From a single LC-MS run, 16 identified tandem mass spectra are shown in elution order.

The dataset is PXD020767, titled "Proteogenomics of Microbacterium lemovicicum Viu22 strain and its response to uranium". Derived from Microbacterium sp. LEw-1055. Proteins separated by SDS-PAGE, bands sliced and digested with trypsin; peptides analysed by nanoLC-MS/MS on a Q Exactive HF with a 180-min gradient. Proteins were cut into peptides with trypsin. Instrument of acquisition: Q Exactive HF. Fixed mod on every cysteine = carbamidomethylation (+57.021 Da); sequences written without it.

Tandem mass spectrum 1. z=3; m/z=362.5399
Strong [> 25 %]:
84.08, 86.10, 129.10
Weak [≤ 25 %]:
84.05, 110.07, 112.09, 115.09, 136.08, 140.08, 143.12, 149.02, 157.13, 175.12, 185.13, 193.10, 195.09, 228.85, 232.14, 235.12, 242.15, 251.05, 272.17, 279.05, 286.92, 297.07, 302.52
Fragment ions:
- 175.12: y1
- 232.14: y2
- 185.13: b2
- 242.15: b3
- 157.13: a2
- 84.05: Imm-E-H2O
- 86.10: Imm-L/I
- 112.09: Imm-R-NH3
Best match: IAGLVRDEGR
Assignment confidence: 90%
Alternative assignments: -
PTMs: none | Backbone bonds with an ion: 4 of 9 | Order taken from the database: I1-A2, L4-E8

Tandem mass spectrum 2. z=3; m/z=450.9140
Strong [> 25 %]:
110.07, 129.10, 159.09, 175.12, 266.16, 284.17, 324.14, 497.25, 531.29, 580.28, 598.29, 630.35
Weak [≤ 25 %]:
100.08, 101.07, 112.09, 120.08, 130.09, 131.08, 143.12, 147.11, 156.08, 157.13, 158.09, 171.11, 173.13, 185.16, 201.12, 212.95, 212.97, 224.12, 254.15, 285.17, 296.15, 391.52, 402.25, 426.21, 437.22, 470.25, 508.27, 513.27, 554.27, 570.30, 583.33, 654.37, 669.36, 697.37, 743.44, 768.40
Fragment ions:
- 147.11: y1
- 284.17: y2
- 470.25: y3
- 583.33: y4
- 654.37: y5
- 285.17: b3
- 497.25: b5
- 598.29: b6
- 697.37: b7
- 768.40: b8
- 129.10: y1-H2O
- 130.09: y1-NH3
- 266.16: y2-H2O
- 580.28: b6-H2O
- 101.07: a2
- 570.30: a6
- 143.12: int(VA-CO)
- 171.11: int(VA)
- 173.13: int(TV-CO)
- 201.12: int(TV)
- 296.15: int(WH-CO)
- 324.14: int(WH)
- 426.21: int(GRPD)
- 508.27: int(ALWH)
- 110.07: Imm-H
- 112.09: Imm-R-NH3
- 159.09: Imm-W
Best match: AGRPDTVALWHK
Assignment confidence: 99%
Alternative assignments: -
PTMs: none | Backbone bonds with an ion: 8 of 11 | Order taken from the database: A1-R3, P4-D5

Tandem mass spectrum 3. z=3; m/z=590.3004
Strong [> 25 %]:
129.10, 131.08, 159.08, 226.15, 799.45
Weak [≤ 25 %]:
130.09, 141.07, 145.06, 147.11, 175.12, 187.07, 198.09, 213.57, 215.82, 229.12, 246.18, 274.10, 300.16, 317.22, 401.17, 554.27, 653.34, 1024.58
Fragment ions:
- 147.11: y1
- 246.18: y2
- 317.22: y3
- 799.45: y7
- 1024.58: y9
- 159.08: b2
- 129.10: y1-H2O
- 130.09: y1-NH3
- 141.07: b2-H2O
- 198.09: b3-H2O
- 131.08: a2
- 145.06: int(SG)
- 187.07: int(GE)
- 226.15: int(PK)
- 229.12: int(LD)
- 274.10: int(SGE)
- 300.16: int(GEL)
- 401.17: int(LDGD)
- 554.27: int(PFTHA)
- 653.34: int(PFTHAV)
Best match: ASGELDGDPKPFTHAVK
Assignment confidence: 90%
Alternative assignments: -
PTMs: none | Backbone bonds with an ion: 6 of 16 | Order taken from the database: A1-S2, G3-D8, P9-K10, P11-H14

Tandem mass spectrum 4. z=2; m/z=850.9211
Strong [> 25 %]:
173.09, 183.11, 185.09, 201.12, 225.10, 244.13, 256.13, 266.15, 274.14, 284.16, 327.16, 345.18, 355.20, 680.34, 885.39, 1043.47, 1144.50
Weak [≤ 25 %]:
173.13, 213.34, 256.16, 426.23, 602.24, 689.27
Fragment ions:
- 602.24: y5
- 689.27: y6
- 885.39: y8
- 1043.47: y10
- 1144.50: y11
- 201.12: b2
- 183.11: b2-H2O
- 284.16: b3-H2O
- 355.20: b4-H2O
- 426.23: b5-H2O
- 173.13: a2
- 173.09: int(TA)
- 225.10: int(SH)
- 244.13: int(TAA)
- 256.13: int(GTP)
- 256.16: int(AAL)
- 274.14: int(TTA)
- 345.18: int(TTAA)
Best match: VTTAALTGTPVSHTTED
Assignment confidence: 90%
Alternative assignments: -
PTMs: none | Backbone bonds with an ion: 6 of 16 | Order taken from the database: V1-T2, T3-L6, G8-T9, P10-V11, H13-D17

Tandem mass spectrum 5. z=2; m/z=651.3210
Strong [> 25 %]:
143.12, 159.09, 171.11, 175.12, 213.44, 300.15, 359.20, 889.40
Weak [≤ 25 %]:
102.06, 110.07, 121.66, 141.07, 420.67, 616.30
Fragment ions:
- 175.12: y1
- 359.20: y3
- 616.30: y6
- 889.40: y9
- 171.11: b2
- 300.15: b3
- 143.12: a2
- 102.06: Imm-E
Best match: GLEISADAADSPR
Assignment confidence: 99%
Alternative assignments: -
PTMs: none | Backbone bonds with an ion: 6 of 12 | Order taken from the database: G1-L2, S5-D7, A8-D10, S11-P12

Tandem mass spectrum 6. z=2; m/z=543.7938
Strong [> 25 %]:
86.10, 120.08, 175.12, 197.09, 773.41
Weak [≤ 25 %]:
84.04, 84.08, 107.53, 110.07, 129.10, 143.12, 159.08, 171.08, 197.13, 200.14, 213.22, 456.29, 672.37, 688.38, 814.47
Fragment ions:
- 175.12: y1
- 456.29: y4
- 672.37: y6
- 773.41: y7
- 197.09: b2-H2O
- 84.04: Imm-E-H2O
- 86.10: Imm-L/I
Best match: [Acetyl]-TAVTSEPALR
Assignment confidence: 90%
Alternative assignments: -
PTMs: acetylation on the N-terminus | Backbone bonds with an ion: 4 of 9 | Order taken from the database: T1-V3, S5-E6, P7-L9

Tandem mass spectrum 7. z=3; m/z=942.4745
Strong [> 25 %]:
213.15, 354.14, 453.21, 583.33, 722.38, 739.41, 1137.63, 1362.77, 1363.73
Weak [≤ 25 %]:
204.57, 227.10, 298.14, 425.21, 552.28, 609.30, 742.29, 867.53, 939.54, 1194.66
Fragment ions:
- 583.33: y5
- 739.41: y7
- 939.54: y9
- 1137.63: y11
- 1194.66: y12
- 1362.77: y14
- 354.14: b3
- 453.21: b4
- 552.28: b5
- 609.30: b6
- 722.38: b7
- 425.21: a4
- 227.10: int(PE)
- 298.14: int(PEA)
Best match: TDHVVGLPEAGGGSGEPAGPTSLGVHASLR
Assignment confidence: 90%
Alternative assignments: -
PTMs: none | Backbone bonds with an ion: 11 of 29 | Order taken from the database: T1-H3, P8-E16, P17-A18, P20-T21, S22-L23, G24-V25, H26-R30

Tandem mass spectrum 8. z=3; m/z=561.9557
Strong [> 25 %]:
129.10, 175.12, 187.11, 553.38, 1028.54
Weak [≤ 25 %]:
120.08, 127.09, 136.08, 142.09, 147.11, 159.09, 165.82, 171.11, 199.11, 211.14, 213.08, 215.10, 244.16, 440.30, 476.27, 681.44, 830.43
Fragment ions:
- 175.12: y1
- 476.27: y4
- 830.43: y7
- 1028.54: y9
- 215.10: b2
- 187.11: a2
- 171.11: int(VA)
- 199.11: int(PT)
- 159.09: Imm-W
Best match: DVDPTKPTPAWMVAR
Assignment confidence: 90%
Alternative assignments: -
PTMs: none | Backbone bonds with an ion: 5 of 14 | Order taken from the database: D1-V2, D3-K6, P7-T8, P9-W11, M12-A14

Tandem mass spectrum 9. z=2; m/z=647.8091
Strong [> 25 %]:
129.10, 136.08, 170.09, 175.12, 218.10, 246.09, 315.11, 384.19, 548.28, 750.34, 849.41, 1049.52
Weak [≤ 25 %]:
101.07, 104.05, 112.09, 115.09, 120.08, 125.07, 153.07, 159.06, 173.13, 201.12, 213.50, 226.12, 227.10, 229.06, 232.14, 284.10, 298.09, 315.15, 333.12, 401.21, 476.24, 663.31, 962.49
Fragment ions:
- 175.12: y1
- 401.21: y3
- 548.28: y4
- 663.31: y5
- 750.34: y6
- 849.41: y7
- 962.49: y8
- 1049.52: y9
- 246.09: b2
- 333.12: b3
- 384.19: y3-NH3
- 229.06: b2-NH3
- 315.11: b3-H2O
- 218.10: a2
- 173.13: int(SI-CO)
- 201.12: int(SI)
- 227.10: int(PE)
- 104.05: Imm-M
- 112.09: Imm-R-NH3
- 120.08: Imm-F
Best match: NMSIVSDFPER
Assignment confidence: 99%
Alternative assignments: -
PTMs: none | Backbone bonds with an ion: 8 of 10 | Order taken from the database: N1-M2, P9-E10

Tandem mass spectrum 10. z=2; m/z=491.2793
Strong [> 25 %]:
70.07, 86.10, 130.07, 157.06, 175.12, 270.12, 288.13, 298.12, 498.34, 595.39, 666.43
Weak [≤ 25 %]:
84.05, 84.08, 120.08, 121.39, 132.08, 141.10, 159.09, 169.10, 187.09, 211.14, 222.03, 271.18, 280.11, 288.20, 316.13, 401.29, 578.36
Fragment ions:
- 175.12: y1
- 288.20: y2
- 401.29: y3
- 498.34: y4
- 595.39: y5
- 666.43: y6
- 316.13: b2
- 271.18: y2-NH3
- 578.36: y5-NH3
- 298.12: b2-H2O
- 288.13: a2
- 141.10: int(AP-CO)
- 169.10: int(AP)
- 211.14: int(PL)
- 70.07: Imm-P
- 84.05: Imm-E-H2O
- 86.10: Imm-L/I
- 159.09: Imm-W
Best match: EWAPPLLR
Assignment confidence: 99%
Alternative assignments: -
PTMs: none | Backbone bonds with an ion: 6 of 7 | Order taken from the database: E1-W2

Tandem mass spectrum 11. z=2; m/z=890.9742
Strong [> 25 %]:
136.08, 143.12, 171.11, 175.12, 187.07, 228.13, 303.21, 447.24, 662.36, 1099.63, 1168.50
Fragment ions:
- 175.12: y1
- 303.21: y2
- 662.36: y5
- 1099.63: y10
- 171.11: b2
- 228.13: b3
- 143.12: a2
- 136.08: Imm-Y
Best match: AVGYFGSPLAGVPFDKR
Assignment confidence: 90%
Alternative assignments: -
PTMs: none | Backbone bonds with an ion: 6 of 16 | Order taken from the database: A1-V2, Y4-S7, P8-V12, P13-D15

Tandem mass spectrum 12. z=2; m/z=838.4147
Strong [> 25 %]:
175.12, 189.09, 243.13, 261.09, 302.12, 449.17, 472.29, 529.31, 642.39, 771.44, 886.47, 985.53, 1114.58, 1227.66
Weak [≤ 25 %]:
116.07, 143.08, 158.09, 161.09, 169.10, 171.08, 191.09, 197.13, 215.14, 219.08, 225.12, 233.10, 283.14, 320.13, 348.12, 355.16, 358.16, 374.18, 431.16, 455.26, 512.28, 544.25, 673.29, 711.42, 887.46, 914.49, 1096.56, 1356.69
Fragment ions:
- 175.12: y1
- 472.29: y4
- 529.31: y5
- 642.39: y6
- 771.44: y7
- 886.47: y8
- 985.53: y9
- 1114.58: y10
- 1227.66: y11
- 1356.69: y12
- 189.09: b2
- 320.13: b3
- 449.17: b4
- 158.09: y1-NH3
- 455.26: y4-NH3
- 512.28: y5-NH3
- 1096.56: y10-H2O
- 171.08: b2-H2O
- 302.12: b3-H2O
- 431.16: b4-H2O
- 544.25: b5-H2O
- 673.29: b6-H2O
- 161.09: a2
- 191.09: int(SM-CO)
- 215.14: int(EL-CO)
- 219.08: int(SM)
- 225.12: int(EL-H2O)
- 233.10: int(ME-CO)
- 243.13: int(EL)
- 261.09: int(ME)
- 348.12: int(SME)
- 358.16: int(DEI)
- 374.18: int(MEL)
Best match: TSMELEVDEIGPSLR
Assignment confidence: 99%
Alternative assignments: -
PTMs: none | Backbone bonds with an ion: 11 of 14 | Order taken from the database: T1-S2, P12-L14

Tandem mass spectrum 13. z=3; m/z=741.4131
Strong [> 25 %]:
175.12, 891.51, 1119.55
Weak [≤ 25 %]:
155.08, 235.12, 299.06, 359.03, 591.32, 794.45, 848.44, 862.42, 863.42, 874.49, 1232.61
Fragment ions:
- 175.12: y1
- 794.45: y7
- 891.51: y8
- 591.32: b6
- 848.44: b8
- 1119.55: b11
- 1232.61: b12
- 874.49: y8-NH3
- 155.08: int(PG)
- 235.12: int(PH)
Best match: TGVPHVWAVGDIVPGLQLAHR
Assignment confidence: 90%
Alternative assignments: -
PTMs: none | Backbone bonds with an ion: 7 of 20 | Order taken from the database: T1-V6, W7-A8, V9-D11, G15-H20

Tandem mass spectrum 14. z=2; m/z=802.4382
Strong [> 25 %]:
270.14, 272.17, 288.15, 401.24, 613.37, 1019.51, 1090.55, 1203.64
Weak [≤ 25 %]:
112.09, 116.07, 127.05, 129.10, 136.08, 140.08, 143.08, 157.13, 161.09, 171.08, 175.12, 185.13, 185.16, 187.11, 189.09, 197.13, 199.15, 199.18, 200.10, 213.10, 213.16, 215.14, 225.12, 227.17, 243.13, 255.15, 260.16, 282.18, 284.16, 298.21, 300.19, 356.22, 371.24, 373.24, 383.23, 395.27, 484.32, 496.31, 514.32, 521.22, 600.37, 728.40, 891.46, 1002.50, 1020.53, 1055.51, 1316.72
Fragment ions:
- 175.12: y1
- 272.17: y2
- 371.24: y3
- 484.32: y4
- 613.37: y5
- 728.40: y6
- 891.46: y7
- 1019.51: y8
- 1090.55: y9
- 1203.64: y10
- 1316.72: y11
- 189.09: b2
- 288.15: b3
- 401.24: b4
- 514.32: b5
- 255.15: y2-NH3
- 1002.50: y8-NH3
- 171.08: b2-H2O
- 270.14: b3-H2O
- 383.23: b4-H2O
- 161.09: a2
- 260.16: a3
- 373.24: a4
- 157.13: int(IA-CO)
- 185.13: int(IA)
- 185.16: int(VL-CO)
- 187.11: int(SV)
- 197.13: int(VP)
- 199.18: int(LI-CO)
- 200.10: int(AQ)
- 213.16: int(VL)
- 215.14: int(EL-CO)
- 225.12: int(EL-H2O)
- 227.17: int(LI)
- 243.13: int(EL)
- 282.18: int(SVL-H2O)
- 298.21: int(LIA)
- 300.19: int(SVL)
- 521.22: int(YDEL)
- 112.09: Imm-R-NH3
- 136.08: Imm-Y
Best match: TSVLIAQYDELVPR
Assignment confidence: 99%
Alternative assignments: -
PTMs: none | Backbone bonds with an ion: 12 of 13 | Order taken from the database: T1-S2

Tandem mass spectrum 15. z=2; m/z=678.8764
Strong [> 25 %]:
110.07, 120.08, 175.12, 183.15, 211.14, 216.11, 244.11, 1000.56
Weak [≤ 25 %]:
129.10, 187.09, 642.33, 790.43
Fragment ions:
- 175.12: y1
- 790.43: y8
- 1000.56: y10
- 244.11: b2
- 216.11: a2
- 183.15: int(IP-CO)
- 211.14: int(IP)
Best match: GWIPLIAGAAMTR
Assignment confidence: 90%
Alternative assignments: -
PTMs: none | Backbone bonds with an ion: 4 of 12 | Order taken from the database: G1-W2, P4-L5, I6-T12

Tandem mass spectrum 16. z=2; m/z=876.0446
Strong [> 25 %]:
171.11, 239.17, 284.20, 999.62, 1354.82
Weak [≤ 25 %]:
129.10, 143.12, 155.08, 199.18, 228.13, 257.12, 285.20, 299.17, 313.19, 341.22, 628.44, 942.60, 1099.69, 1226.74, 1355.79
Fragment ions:
- 628.44: y6
- 942.60: y9
- 999.62: y10
- 1226.74: y13
- 1354.82: y15
- 171.11: b2
- 284.20: b3
- 129.10: y1-H2O
- 143.12: a2
- 228.13: int(QV)
- 257.12: int(GAGA)
- 299.17: int(QVA)
Best match: VALLGAGAVGSQVAALLLK
Assignment confidence: 90%
Alternative assignments: -
PTMs: none | Backbone bonds with an ion: 7 of 18 | Order taken from the database: V1-A2, G5-A6, G7-V9, S11-V13, A14-K19